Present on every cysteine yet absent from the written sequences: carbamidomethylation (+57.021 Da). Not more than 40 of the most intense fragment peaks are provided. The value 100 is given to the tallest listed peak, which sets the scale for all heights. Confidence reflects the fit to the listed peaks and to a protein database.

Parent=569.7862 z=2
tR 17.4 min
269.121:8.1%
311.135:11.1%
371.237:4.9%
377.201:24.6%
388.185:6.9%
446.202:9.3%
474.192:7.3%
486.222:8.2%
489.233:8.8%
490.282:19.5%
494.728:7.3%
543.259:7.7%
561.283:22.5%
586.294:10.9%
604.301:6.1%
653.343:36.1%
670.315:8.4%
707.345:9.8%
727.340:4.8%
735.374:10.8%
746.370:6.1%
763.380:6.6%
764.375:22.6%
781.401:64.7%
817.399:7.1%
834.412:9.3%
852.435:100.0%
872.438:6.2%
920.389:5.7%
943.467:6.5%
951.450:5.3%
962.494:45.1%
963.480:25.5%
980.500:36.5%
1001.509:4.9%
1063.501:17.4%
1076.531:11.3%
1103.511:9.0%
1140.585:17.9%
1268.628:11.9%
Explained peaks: 377.201: y3+ +TEK | 490.282: y4+ +L | 653.343: y5+ +Y | 781.401: y6+ +Q | 852.435: y7+ +A | 980.500: y8+ +Q | 486.222: b5+ | 763.380: y6-H2O+ | 764.375: y6-NH3+ | 962.494: y8-H2O+ | 963.480: y8-NH3+ | 269.121: b3-H2O+
Candidate: GTQAQYLTEK, 0.99
Bonds covered: 6 of 9
Stretches of unproven order: G1-T2, T8-K10

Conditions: The enzyme used for digestion was trypsin. The instrument was timsTOF Pro.